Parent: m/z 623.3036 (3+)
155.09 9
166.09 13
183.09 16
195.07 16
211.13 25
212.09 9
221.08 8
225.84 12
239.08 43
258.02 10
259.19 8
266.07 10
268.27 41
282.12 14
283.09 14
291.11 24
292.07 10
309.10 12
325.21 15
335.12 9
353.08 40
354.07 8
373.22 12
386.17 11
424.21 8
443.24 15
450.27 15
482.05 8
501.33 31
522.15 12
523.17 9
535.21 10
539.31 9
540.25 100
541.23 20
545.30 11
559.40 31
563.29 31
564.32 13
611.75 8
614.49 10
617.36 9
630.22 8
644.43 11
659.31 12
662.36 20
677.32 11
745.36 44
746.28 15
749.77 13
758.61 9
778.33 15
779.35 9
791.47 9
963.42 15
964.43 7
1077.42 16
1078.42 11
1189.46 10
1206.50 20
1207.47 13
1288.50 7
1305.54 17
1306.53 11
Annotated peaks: 155.09: y1 +K(+8.01), 283.09: y2 +Q, 443.24: y3 +C(+57.02), 540.25: y4 +P, 677.32: y5 +H, 778.33: y6 +T, 963.42: y8 +GQ, 1077.42: y9 +N, 539.31: y9^2+, 1206.50: y10 +E, 1305.54: y11 +V, 758.61: y13^2+ +PI, 239.08: b2 +HT, 353.08: b3 +N, 450.27: b4 +P, 225.84: b4^2+, 563.29: b5 +I, 282.12: b5^2+, 662.36: b6 +V, 791.47: b7 +E, 659.31: y5-H2O, 1189.46: y10-NH3, 1288.50: y11-NH3, 221.08: b2-H2O, 335.12: b3-H2O, 211.13: a2, 325.21: a3, 644.43: y11-H2O^2+ or b6-H2O, 617.36: precursor-H2O^3+, 354.07: b3 iso1, 541.23: y4 iso1, 564.32: b5 iso1, 779.35: y6 iso1, 964.43: y8 iso1, 1078.42: y9 iso1, 1207.47: y10 iso1, 1306.53: y11 iso1
Peptide: HTNPIVENGQTHPC(+57.02)QK(+8.01)
Estimated probability: 99%
Theoretical neutral mass: 1866.8886 Da
Precursor mass error: +0.2 ppm
Intensity explained: 61%
Cleavages seen: 13 of 15
Protein match: Transportin-3 (TNPO3, Q9Y5L0)
Residues: 621-636

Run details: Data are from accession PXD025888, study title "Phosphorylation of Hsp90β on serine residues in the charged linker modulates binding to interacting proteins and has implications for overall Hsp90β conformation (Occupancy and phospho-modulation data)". The sample originates from Homo sapiens. MS used: Orbitrap Fusion. Low-resolution MS/MS; allow 0.5 m/z on fragment masses.